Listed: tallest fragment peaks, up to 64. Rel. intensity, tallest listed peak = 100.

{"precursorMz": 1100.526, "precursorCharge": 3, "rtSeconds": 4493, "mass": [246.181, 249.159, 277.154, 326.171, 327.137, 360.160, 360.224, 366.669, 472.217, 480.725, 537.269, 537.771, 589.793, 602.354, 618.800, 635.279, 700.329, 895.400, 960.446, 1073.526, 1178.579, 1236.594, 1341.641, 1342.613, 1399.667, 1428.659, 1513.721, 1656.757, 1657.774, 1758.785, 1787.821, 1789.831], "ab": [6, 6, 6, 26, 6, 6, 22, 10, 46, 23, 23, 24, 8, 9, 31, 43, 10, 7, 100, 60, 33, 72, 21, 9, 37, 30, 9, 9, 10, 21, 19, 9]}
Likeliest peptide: RAEDYPIDLYYLMDLSYSMKDDLENVK
Match probability: 99%
Runners-up: none
PTMs: none
Formula: C147H223N33O49S2
Calculated mass: 3298.5414 Da
Explained intensity: 95%
Bonds covered: 16 of 26
Precursor neutral mass: 3298.556 Da
Interpreted peaks: y2 = 246.181; internal-LY-28 = 249.159; internal-LY = 277.154; internal-PID = 326.171; internal-YY = 327.137; internal-LMD = 360.160; y3 = 360.224; b6^2 = 366.669; b4 = 472.217; b8^2 = 480.725; b9^2 = 537.269; y9-17^2 = 537.771; y10^2 = 589.793; y5 = 602.354; b10^2 = 618.800; b5 = 635.279; b11^2 = 700.329; b8 = 960.446; b9 = 1073.526; y10 = 1178.579; b10 = 1236.594; y11 = 1341.641; b11 = 1399.667; y12 = 1428.659; y14 = 1656.757; y14 isotope = 1657.774; b14 = 1758.785; y15 = 1787.821

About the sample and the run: The sample analysed here came from Mus musculus. Conditions of this sample: strain: GAN-KP gastric cancer cells; material: extracellular vesicles from conditioned medium. enzyme=trypsin. The peptides were measured on Q Exactive.